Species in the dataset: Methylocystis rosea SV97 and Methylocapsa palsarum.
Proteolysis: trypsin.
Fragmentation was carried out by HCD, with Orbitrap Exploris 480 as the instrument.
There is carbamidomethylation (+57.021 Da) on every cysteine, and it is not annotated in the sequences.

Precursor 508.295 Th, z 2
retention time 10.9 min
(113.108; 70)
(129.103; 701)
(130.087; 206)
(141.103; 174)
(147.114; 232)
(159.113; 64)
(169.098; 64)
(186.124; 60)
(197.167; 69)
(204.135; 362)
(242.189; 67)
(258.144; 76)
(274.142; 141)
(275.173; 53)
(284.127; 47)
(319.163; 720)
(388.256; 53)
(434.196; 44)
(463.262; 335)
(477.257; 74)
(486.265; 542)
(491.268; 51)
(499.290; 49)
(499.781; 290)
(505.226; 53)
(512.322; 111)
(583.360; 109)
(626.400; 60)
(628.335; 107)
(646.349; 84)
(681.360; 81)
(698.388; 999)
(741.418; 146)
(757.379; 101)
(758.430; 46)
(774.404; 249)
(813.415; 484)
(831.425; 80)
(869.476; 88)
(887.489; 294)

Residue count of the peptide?
The peptide is 8 residues long.

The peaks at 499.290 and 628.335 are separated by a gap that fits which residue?
The residue mass of glutamate (E) is 129.043, which matches the gap of 129.045.

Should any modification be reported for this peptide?
No.

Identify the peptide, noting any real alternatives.
KLQEELQK (prob. 99%)

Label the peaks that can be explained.
147.114 = y1, 275.173 = y2, 388.256 = y3, 646.349 = y5, 774.404 = y6, 887.489 = y7, 242.189 = b2, 499.290 = b4, 628.335 = b5, 741.418 = b6, 869.476 = b7, 129.103 = y1-H2O, 130.087 = y1-NH3, 258.144 = y2-NH3, 757.379 = y6-NH3, 499.781 = prec-NH3(2+)

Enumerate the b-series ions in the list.
b2, b4, b5, b6 and b7.

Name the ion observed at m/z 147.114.
The signal at m/z 147.114 corresponds to y1, namely the last residue (K), charge 1+.

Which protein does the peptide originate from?
Invasion associated locus B family protein (F7D13_10325, A0ABX6EML4, Methylocystis rosea), residues 203 to 210; the same sequence is also encoded elsewhere (other genes: 1).

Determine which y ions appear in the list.
y1, y2, y3, y5, y6 and y7.